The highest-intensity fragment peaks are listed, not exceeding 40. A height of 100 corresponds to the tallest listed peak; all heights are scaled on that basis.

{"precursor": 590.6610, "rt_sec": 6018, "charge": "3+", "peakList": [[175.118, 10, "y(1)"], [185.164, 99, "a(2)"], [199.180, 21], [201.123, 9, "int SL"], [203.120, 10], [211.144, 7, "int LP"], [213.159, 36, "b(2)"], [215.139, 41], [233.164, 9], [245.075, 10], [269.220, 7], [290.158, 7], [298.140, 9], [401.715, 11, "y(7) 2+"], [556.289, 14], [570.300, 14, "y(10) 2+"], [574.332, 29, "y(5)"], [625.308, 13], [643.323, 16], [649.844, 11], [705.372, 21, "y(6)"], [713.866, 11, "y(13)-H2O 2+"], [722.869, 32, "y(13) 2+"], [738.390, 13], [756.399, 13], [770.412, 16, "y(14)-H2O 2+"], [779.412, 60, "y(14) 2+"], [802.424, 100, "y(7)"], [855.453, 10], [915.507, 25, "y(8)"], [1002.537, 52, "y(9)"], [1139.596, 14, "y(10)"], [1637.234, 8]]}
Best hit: VILFSAHSLPMSVVNR (prob. 0.99)
PTMs: none
Formula: C80H132N22O21S
Calculated monoisotopic mass: 1768.9658 Da
Mass error: -2.6 ppm
Explained intensity: 72%
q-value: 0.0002
Taxon: Homo sapiens
Measured neutral mass: 1768.961 Da

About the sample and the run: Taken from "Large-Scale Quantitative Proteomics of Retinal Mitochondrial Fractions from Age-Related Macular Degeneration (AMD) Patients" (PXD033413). The analysed material came from Homo sapiens. The sample: material: retinal pigment epithelium, organelle-enriched fraction; clinical group: early AMD (Minnesota Grading System stage 2). The proteins were cleaved with trypsin. Instrument: Orbitrap Fusion Lumos.